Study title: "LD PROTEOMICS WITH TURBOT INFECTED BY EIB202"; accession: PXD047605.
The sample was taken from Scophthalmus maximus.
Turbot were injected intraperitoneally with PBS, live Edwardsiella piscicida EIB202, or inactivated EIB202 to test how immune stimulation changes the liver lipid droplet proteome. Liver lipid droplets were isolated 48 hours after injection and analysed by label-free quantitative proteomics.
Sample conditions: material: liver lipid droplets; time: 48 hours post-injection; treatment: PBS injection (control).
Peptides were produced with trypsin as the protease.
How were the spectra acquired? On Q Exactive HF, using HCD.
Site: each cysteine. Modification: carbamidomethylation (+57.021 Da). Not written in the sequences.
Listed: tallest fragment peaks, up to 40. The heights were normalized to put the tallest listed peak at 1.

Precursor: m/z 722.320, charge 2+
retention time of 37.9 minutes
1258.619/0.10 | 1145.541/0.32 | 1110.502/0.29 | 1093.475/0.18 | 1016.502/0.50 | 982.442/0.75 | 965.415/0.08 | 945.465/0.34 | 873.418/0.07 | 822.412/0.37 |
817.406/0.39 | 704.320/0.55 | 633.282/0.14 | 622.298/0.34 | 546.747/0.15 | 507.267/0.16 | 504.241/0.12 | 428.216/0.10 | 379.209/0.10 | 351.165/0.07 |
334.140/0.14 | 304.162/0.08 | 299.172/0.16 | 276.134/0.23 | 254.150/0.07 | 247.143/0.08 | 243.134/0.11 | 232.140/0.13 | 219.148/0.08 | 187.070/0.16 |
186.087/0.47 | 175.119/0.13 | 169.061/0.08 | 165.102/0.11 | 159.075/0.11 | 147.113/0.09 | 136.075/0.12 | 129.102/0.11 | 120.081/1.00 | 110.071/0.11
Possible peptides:
1) DAFQCTVDQFGR	0.99
Mods: only the fixed ones; Elemental formula: C61H90N18O21S; Matched intensity: 51%; Bonds covered: 9 of 11; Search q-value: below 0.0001; Observed mass: 1442.625 Da; Stretches of unproven order: D1-A2, T6-V7
Identified fragments: Imm-F at 120.081 | a2 at 159.075 | b2-H2O at 169.061 | y1 at 175.119 | b2 at 187.070 | y2 at 232.140 | int. FQ at 276.134 | b3 at 334.140 | y3 at 379.209 | y4 at 507.267 | y9-H2O^2 at 546.747 | y5 at 622.298 | y7 at 822.412 | y8-NH3 at 965.415 | y8 at 982.442 | y9-NH3 at 1093.475 | y9 at 1110.502
Further peaks fit a co-eluting peptide: ANLEAQIAEAEER, 2+, precursor 722.36. Ions: b2 at 186.087 | b3 at 299.172 | y2 at 304.162 | b4 at 428.216 | y4 at 504.241 | y5 at 633.282 | y6 at 704.320 | y7 at 817.406 | y8 at 945.465 | y9 at 1016.502 | y10 at 1145.541